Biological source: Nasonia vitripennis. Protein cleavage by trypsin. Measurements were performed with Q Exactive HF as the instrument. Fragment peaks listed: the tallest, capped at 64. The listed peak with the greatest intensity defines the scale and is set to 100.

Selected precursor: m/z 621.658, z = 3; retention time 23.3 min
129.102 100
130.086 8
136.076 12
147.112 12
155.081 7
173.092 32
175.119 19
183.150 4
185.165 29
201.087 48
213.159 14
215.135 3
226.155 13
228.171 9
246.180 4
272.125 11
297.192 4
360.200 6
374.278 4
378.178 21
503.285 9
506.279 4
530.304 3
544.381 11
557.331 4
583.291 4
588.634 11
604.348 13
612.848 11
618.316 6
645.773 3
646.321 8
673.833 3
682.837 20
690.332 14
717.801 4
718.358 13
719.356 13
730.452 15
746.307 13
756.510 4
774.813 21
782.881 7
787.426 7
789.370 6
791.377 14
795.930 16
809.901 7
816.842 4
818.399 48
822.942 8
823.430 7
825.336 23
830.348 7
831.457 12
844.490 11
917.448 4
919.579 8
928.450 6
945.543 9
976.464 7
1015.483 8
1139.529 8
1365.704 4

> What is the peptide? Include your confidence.
VKAEAPKYEQTN[+0.9840]GEGLK
Conf.: almost certain

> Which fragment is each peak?
129.102: y1-H2O; 818.399: y15++; 682.837: y12++; 719.356: y7; 718.358: y13++; 136.076: Y immonium; 147.112: y1; 272.125: int AEA; 588.634: y16+++; 503.285: y5; 228.171: b2; 646.321: int PKYEQ; 130.086: y1-NH3; 1139.529: y10; 782.881: y14++; 976.464: y9; 618.316: y6; 297.192: int APK; 673.833: y12-H2O++